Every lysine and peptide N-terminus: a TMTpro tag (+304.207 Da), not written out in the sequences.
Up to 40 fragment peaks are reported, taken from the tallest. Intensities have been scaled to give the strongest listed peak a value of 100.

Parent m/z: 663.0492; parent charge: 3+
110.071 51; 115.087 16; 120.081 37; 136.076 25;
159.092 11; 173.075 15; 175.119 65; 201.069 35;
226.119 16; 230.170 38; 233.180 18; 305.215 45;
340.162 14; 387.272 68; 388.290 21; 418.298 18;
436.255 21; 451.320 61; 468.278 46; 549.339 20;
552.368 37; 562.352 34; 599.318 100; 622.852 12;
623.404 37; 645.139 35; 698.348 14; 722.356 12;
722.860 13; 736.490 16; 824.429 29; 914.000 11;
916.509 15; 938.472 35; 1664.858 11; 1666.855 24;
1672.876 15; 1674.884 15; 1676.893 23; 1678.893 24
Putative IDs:
  MFDKNLQDLVR (99%)
Elemental formula: C76[13C]14H149N19[15N]4O24S | Calculated monoisotopic mass: 1986.1218 Da | Error: +2.0 ppm | Explained intensity: 23% | From protein: AP-3 complex subunit delta-1 (AP3D1, O14617) | Taxon: Homo sapiens | Residues whose order the peaks leave open: F2-D3, K4-N5, L6-D8, L9-V10
Fragment annotation:
  175.119 y1+ +R
  387.272 y3+ +LV
  436.255 b1+ +M
  698.348 b3+ +FD
  622.852 b5++ +KN
  120.081 F immonium
  305.215 whole tag

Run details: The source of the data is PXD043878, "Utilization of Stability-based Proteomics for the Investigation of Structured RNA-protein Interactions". Taxon: Homo sapiens. Conditions of this sample: strain: LNCaP; material: nuclear lysate. Digestion: trypsin. Instrument used: Orbitrap Exploris 480. Fragmentation used: HCD.